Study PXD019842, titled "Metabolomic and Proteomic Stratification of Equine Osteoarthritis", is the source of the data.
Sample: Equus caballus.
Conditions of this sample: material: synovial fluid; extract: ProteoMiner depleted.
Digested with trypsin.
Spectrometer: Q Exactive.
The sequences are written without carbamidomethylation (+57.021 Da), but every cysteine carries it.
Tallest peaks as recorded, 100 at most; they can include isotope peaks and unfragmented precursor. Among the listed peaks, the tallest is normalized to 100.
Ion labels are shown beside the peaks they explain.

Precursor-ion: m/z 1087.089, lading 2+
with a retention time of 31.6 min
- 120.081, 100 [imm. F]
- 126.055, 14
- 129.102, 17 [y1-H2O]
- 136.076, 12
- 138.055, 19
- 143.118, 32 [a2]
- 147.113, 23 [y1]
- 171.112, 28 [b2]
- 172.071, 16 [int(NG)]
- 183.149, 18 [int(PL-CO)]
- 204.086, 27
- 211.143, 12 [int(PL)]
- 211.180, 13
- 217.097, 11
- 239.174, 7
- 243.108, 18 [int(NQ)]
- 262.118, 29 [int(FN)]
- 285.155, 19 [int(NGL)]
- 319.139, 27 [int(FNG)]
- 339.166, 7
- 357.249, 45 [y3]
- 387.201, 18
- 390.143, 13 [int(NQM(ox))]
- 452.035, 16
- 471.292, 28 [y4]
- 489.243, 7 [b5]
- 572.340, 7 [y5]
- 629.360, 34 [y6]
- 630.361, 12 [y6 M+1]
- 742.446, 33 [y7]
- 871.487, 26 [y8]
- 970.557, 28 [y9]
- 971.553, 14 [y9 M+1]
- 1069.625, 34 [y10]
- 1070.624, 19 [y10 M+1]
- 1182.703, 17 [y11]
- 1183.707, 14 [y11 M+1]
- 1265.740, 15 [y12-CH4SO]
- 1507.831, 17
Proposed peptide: AVFNGLNQM(ox)IVVELGTNPLK - firm, 99%
Molecular formula: C97H161N25O29S
From protein: Decorin (DCN, O46542)
Location: 169-188
Species: Equus caballus
Precursor neutral mass: 2172.163 Da